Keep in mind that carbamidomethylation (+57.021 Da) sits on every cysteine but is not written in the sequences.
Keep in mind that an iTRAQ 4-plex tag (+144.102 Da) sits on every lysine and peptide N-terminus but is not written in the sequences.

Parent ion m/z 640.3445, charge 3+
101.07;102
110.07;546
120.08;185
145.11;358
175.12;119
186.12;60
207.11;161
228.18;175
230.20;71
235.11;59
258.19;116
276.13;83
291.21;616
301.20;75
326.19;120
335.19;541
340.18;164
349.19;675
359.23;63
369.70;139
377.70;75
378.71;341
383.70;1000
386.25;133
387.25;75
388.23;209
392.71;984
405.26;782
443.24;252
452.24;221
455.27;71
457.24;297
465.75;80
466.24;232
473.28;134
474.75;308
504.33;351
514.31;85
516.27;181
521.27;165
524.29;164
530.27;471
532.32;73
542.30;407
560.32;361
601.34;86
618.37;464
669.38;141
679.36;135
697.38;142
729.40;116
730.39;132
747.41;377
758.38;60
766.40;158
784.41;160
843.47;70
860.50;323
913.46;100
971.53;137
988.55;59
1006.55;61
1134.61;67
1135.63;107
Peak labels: 291.21 [y1], 405.26 [y2], 504.33 [y3], 618.37 [y4], 747.41 [y5], 860.50 [y6], 988.55 [y7], 1135.63 [y8], 258.19 [b1], 386.25 [b2], 473.28 [b3], 560.32 [b4], 697.38 [b5], 349.19 [b5^2+], 784.41 [b6], 392.71 [b6^2+], 466.24 [b7^2+], 530.27 [b8^2+], 387.25 [y2-18], 388.23 [y2-17], 601.34 [y4-17], 729.40 [y5-18], 730.39 [y5-17], 843.47 [y6-17], 971.53 [y7-17], 758.38 [y12-18^2+], 455.27 [b3-18], 542.30 [b4-18], 679.36 [b5-18], 340.18 [b5-18^2+], 766.40 [b6-18], 383.70 [b6-18^2+], 913.46 [b7-18], 457.24 [b7-18^2+], 521.27 [b8-18^2+], 230.20 [a1], 532.32 [a4], 669.38 [a5], 207.11 [int(SF-28)], 235.11 [int(SF)], 276.13 [int(FQ)], 101.07 [imm(Q)], 110.07 [imm(H)], 120.08 [imm(F)], 145.11 [cleaved tag]
ID: IQSSHSFQLENVNK, probability 99%
Modified residues: only the fixed ones; Formula: C78[13C]6H135N23[15N]2O26; Theoretical neutral mass: 1918.0152 Da; Mass error: -1.8 ppm; Explained intensity: 79%; Protein match: Golgi membrane protein 1 (Golm1, Q91XA2); Residues: 84-97; Protein's organism: Mus musculus

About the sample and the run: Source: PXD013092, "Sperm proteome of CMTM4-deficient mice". The sample was prepared from Mus musculus. Sample details: material: sperm; itraq mix: Cmtm4 knockout and wild type. The proteins were cleaved with trypsin. For these measurements the instrument was Q Exactive.